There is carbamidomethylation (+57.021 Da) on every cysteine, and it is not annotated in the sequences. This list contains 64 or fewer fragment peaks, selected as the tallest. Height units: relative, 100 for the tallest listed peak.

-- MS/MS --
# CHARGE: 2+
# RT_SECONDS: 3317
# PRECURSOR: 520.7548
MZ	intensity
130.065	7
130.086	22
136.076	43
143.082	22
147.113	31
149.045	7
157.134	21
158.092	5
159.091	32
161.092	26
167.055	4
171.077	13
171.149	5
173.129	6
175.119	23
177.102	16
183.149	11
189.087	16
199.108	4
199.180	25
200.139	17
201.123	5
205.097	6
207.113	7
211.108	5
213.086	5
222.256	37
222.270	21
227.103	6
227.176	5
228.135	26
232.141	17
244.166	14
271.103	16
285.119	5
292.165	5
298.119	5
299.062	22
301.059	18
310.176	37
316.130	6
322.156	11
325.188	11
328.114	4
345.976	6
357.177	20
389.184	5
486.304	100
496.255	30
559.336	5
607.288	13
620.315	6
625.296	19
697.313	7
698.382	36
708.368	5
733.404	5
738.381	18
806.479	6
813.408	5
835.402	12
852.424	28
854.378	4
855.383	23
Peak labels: no ion series assigned
Interpretation: none found
Neutral mass: 1039.495 Da

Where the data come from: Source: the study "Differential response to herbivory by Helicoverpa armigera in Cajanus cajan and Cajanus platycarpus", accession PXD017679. Material from Cajanus cajan was analysed. Conditions of this sample: material: leaf. The peptides come from proteins digested with trypsin. Instrument = Q Exactive HF.